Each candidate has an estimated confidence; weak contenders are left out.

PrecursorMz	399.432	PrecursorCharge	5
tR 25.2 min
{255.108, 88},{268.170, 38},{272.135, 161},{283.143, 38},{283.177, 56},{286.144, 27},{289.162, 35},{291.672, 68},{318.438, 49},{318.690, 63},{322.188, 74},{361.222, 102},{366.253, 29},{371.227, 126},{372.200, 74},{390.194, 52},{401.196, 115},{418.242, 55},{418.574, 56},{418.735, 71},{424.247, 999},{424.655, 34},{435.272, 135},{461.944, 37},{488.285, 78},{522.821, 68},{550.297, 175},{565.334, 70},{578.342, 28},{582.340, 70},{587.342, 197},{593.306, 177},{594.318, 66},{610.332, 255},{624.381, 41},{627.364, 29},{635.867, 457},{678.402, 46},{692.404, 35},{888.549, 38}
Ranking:
- DRQPLIPERPIKDIFR (high)
Mods: none
Formula: C90H149N27O24
Theoretical neutral mass: 1992.1269 Da
Bond coverage: 8 of 15
Protein match: NADH-quinone oxidoreductase subunit C (nuoC, Q1D8S6)
Residues: 133-148
Neutral mass: 1992.124 Da
Annotated peaks: {"255.108": "b2-17", "272.135": "b2", "322.188": "y2", "372.200": "a3", "418.242": "y3-17", "424.247": "y10^3+", "435.272": "y3", "461.944": "y11^3+", "522.821": "y8^2+", "550.297": "y4", "578.342": "y9-18^2+", "582.340": "a5", "587.342": "y9^2+", "593.306": "b5-17", "610.332": "b5", "635.867": "y10^2+", "692.404": "y11^2+"}

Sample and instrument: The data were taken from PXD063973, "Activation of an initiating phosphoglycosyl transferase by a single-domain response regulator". The sample under study is from Myxococcus xanthus DK 1622. Conditions of this sample: strain: DK1622 background; material: cells. Digestion enzyme: trypsin. Spectra were acquired by HCD fragmentation; the instrument was Orbitrap Exploris 480.